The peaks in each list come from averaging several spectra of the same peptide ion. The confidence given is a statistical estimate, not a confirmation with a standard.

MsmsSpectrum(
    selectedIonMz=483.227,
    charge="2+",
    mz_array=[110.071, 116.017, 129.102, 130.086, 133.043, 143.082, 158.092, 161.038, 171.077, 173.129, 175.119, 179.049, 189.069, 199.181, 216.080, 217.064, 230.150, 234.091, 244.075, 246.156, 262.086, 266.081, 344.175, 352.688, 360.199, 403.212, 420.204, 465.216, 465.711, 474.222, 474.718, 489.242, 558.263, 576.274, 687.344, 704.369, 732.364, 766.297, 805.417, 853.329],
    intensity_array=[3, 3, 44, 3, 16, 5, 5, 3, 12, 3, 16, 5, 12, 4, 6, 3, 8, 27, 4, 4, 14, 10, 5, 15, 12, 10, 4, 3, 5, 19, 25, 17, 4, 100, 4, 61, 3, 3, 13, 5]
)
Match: C[Carbamidomethyl]TKSENAR, 99%
Theoretical neutral mass: 964.4396 Da; Bond coverage: 7 of 7; Protein match: Keratin, type I cuticular Ha1 (KRT31, Q15323); Protein positions: 119-126; Order not fixed by the main ion series: none
Assigned peaks:
mz,ion
133.043,a1
158.092,y1-NH3
175.119,y1
230.150,int TK
234.091,a2
244.075,b2-H2O
246.156,y2
262.086,b2
344.175,y6-NH3^2+
352.688,y6^2+
360.199,y3
403.212,y7^2+
474.222,prec-H2O^2+
474.718,prec-NH3^2+
489.242,y4
558.263,y5-H2O
576.274,y5
687.344,y6-NH3
704.369,y6
805.417,y7

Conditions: Derived from Homo sapiens. The data were collected using HCD fragmentation.